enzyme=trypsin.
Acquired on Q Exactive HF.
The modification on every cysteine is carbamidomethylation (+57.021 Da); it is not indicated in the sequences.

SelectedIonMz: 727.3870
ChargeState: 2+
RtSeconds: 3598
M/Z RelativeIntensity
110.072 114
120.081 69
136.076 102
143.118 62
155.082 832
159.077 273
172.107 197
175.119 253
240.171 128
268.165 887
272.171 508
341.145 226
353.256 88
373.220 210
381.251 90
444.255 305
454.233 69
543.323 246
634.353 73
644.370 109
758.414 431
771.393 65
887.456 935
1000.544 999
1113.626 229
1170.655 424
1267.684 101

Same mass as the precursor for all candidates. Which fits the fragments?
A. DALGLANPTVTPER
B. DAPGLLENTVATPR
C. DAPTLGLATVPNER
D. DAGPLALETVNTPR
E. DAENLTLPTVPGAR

B, DAPGLLENTVATPR. Series b and y, matched ions: 3 for A, 14 for B, 4 for C, 9 for D and 3 for E.

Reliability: near certain
Fragment annotation: 1000.54 y9; 887.46 y8; 268.17 int PGL; 155.08 int PG; 272.17 y2; 758.41 y7; 1170.66 y11; 444.26 y4; 159.08 a2; 175.12 y1; 543.32 y5; 1113.63 y10; 341.15 b4; 373.22 y3; 644.37 y6; 381.25 int PGLL; 634.35 y12^2; 454.23 b5